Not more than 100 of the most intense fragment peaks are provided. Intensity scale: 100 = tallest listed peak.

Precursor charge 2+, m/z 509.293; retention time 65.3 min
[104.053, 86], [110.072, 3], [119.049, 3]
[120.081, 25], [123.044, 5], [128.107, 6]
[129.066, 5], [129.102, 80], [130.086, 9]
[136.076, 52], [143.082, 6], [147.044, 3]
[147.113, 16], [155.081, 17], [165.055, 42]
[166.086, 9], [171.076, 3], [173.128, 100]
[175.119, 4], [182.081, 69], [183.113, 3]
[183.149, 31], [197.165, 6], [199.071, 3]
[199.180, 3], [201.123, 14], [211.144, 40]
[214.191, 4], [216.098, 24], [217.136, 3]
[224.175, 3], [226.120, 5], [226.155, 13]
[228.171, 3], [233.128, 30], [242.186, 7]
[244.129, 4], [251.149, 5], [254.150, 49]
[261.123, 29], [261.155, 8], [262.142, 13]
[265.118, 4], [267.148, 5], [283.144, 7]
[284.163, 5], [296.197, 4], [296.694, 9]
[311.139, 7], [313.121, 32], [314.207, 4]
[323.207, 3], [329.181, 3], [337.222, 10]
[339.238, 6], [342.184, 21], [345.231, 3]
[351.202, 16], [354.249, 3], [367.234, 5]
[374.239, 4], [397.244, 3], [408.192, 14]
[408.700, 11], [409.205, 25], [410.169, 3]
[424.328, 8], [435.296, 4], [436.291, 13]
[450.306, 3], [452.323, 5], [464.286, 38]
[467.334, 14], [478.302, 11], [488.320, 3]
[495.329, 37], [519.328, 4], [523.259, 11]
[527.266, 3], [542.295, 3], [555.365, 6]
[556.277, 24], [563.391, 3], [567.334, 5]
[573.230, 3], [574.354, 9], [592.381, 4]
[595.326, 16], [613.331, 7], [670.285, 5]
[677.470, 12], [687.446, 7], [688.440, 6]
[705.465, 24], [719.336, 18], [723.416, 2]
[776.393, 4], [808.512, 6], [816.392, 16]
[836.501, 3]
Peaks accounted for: 182.081 y1, 313.121 y2, 523.259 y4, 776.393 y7, 242.186 b2, 339.238 b3, 495.329 b5, 592.381 b6, 296.694 b6^2, 705.465 b7, 836.501 b8, 408.192 y3-H2O, 224.175 b2-H2O, 478.302 b5-NH3, 688.440 b7-NH3, 214.191 a2, 467.334 a5, 677.470 a7, 808.512 a8, 254.150 int. PGV, 342.184 int. PIM, 351.202 int. PGVP, 367.234 int. IPGV, 464.286 int. PGVPI, 595.326 int. PGVPIM, 104.053 imm. M, 136.076 imm. Y
Candidate sequences:
- KIPGVPIMY: 99%
Chemical formula: C49H80N10O11S
Theoretical neutral mass: 1016.5729 Da
Bond coverage: 6 of 8
Protein match: rRNA-processing protein FCF1 homolog (Bka, Q9VL75)
Location: 173-181
Order taken from the database: K1-I2, G4-V5

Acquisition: Organism(s): Drosophila melanogaster. The protease used was trypsin. Tandem mass spectra were obtained on Q Exactive by means of HCD fragmentation.